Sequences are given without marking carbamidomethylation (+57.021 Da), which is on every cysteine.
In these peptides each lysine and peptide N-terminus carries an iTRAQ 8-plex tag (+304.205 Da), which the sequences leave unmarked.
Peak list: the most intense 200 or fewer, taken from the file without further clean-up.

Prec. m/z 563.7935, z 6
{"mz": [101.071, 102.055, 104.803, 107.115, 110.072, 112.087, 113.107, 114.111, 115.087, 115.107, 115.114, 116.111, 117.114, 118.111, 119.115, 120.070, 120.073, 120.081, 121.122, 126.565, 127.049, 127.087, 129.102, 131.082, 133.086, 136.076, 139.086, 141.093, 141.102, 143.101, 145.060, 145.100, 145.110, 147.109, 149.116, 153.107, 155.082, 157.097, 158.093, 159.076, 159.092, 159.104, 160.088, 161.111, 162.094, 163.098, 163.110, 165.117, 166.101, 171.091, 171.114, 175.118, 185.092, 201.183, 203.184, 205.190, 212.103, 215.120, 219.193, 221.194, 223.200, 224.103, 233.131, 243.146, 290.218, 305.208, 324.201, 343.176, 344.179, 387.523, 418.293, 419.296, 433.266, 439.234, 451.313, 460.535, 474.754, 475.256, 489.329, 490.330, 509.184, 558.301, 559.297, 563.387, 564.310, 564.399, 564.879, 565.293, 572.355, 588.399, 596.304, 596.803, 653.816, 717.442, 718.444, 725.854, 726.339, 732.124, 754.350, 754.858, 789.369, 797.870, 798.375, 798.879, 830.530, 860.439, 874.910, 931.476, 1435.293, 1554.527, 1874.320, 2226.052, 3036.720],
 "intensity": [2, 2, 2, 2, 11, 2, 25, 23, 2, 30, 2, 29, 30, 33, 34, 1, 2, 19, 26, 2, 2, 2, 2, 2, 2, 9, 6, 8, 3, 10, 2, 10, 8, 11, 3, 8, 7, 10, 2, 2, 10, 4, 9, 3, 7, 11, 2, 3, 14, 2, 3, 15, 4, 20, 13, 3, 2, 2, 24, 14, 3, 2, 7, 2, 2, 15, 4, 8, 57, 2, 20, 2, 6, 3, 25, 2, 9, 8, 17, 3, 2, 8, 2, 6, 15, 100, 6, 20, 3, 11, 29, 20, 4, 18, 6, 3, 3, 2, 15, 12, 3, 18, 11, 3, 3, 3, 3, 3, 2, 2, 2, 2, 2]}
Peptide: LAVELAQN(deam)GASAVVGPSGGSDGWAYRPSAQR selected as M+1 [55%]; LAVELAQNGASAVVGPSGGSDGWAYRPSAQR selected as M+2 [30%]; other [15%]
The 1 Da shift has two readings: isotope or deamidation.
Organism: Microcystis aeruginosa
Peak identities (top candidate): 175.118 y1 | 558.301 y5 | 439.234 y7^2+ | 474.754 y8^2+ | 596.304 y10^2+ | 653.816 y11^2+ | 754.350 y14^2+ | 797.870 y15^2+ | 874.910 y17^2+ | 418.293 b1 | 489.329 b2 | 588.399 b3 | 717.442 b4 | 830.530 b5 | 158.093 y1-NH3 | 860.439 y7-NH3 | 931.476 y8-NH3 | 101.071 imm. Q | 102.055 imm. E | 112.087 imm. R-NH3 | 136.076 imm. Y | 159.092 imm. W | 113.107 tag reporter | 114.111 tag reporter | 115.107 tag reporter | 115.114 tag reporter | 116.111 tag reporter | 117.114 tag reporter | 118.111 tag reporter | 119.115 tag reporter | 121.122 tag reporter | 419.296 b1 13C | 475.256 y8^2+ 13C | 490.330 b2 13C | 596.803 y10^2+ 13C | 718.444 b4 13C | 754.858 y14^2+ 13C | 798.375 y15^2+ 13C | 798.879 y15^2+ 13C2

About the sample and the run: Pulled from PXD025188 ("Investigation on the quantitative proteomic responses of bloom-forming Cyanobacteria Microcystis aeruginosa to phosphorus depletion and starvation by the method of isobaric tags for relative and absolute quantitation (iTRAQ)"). The sample originates from Microcystis aeruginosa. The sample: strain: FACHB-905; material: cells; medium: BG-11 with varied phosphorus; time: 7 days; mixed conditions: phosphorus 5.4 mg/L (2 replicates), 0.054 mg/L (3 replicates), 0 mg/L (3 replicates); fraction: SCX fraction 8. The protease used was trypsin. Fragment spectra were generated by HCD and measured on Q Exactive HF.